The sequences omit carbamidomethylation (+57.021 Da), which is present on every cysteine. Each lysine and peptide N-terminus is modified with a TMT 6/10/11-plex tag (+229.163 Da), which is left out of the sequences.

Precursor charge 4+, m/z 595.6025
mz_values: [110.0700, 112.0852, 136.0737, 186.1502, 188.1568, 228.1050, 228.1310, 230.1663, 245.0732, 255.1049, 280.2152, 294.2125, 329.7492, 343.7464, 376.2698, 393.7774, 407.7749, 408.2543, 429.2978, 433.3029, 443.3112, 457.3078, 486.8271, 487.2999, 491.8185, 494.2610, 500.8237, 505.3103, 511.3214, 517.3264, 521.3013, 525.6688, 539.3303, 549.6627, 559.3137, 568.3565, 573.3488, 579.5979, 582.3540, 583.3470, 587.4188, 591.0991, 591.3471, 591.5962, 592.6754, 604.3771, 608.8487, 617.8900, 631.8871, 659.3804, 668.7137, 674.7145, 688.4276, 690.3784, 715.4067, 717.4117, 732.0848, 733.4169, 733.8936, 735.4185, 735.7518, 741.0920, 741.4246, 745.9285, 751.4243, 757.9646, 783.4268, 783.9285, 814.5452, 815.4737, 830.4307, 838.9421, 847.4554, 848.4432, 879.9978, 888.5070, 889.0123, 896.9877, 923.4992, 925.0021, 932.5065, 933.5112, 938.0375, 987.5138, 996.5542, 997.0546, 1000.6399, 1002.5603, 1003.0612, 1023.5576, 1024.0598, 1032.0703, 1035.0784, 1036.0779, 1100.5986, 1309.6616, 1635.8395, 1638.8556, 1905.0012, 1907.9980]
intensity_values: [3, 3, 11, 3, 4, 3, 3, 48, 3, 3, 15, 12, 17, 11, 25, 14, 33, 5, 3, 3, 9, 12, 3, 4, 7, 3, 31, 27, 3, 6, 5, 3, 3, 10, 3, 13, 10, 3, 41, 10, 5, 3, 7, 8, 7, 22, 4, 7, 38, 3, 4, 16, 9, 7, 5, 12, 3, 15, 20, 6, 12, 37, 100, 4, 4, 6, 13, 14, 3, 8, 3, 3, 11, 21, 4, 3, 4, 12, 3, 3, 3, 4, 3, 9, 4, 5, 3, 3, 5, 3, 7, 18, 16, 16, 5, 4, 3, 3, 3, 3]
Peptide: KVQVSYVIRDEVEK
Certainty: 0.99
Lower-ranked matches: none
Formula: C99[13C]12H186N23[15N]3O30; Monoisotopic mass: 2378.4142 Da; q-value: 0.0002; From protein: WD repeat-containing protein 48 (Wdr48, Q8BH57); Residues: 14-27; Organism: Mus musculus; Order not shown by the fragments: none
Matched peaks: 112.0852 -> imm. R-NH3, 136.0737 -> imm. Y, 228.1310 -> VQ internal, 230.1663 -> cleaved tag, 245.0732 -> DE internal, 294.2125 -> b1^2, 343.7464 -> b2^2, 376.2698 -> y1, 407.7749 -> b3^2, 457.3078 -> b4^2, 487.2999 -> y2-H2O, 491.8185 -> b5-H2O^2, 494.2610 -> y6-NH3^2, 500.8237 -> b5^2, 505.3103 -> y2, 511.3214 -> b9^3, 549.6627 -> b10^3, 559.3137 -> y7^2, 573.3488 -> b6-H2O^2, 582.3540 -> b6^2, 587.4188 -> b1, 591.0991 -> precursor-H2O^4, 591.3471 -> precursor-NH3^4, 591.5962 -> precursor-NH3^4 13C, 592.6754 -> b11^3, 604.3771 -> y3, 608.8487 -> y8^2, 631.8871 -> b7^2, 668.7137 -> b13^3, 688.4276 -> b8^2, 690.3784 -> y9^2, 715.4067 -> y4-H2O, 733.4169 -> y4, 733.8936 -> y10^2, 757.9646 -> b9-NH3^2, 783.4268 -> y11^2, 783.9285 -> y11^2 13C, 814.5452 -> b3, 815.4737 -> b10-NH3^2, 830.4307 -> y5-H2O, 838.9421 -> y12-NH3^2, 847.4554 -> y12^2, 848.4432 -> y5, 879.9978 -> b11-NH3^2, 888.5070 -> b11^2, 889.0123 -> b11^2 13C, 896.9877 -> y13^2, 938.0375 -> b12^2, 987.5138 -> y6-NH3, 1000.6399 -> b5, 1002.5603 -> b13^2, 1003.0612 -> b13^2 13C, 1100.5986 -> y7-NH3

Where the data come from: Species sampled: Mus musculus. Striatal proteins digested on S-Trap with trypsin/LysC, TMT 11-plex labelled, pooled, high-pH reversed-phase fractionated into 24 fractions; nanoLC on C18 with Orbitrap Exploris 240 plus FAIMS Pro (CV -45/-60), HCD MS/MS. Sample details: run type: fraction series; material: striatum; mixed conditions: vehicle + L-dopa and sitagliptin + L-dopa; fraction: fraction 11. The peptides come from proteins digested with trypsin. These are HCD spectra acquired on Orbitrap Exploris 240.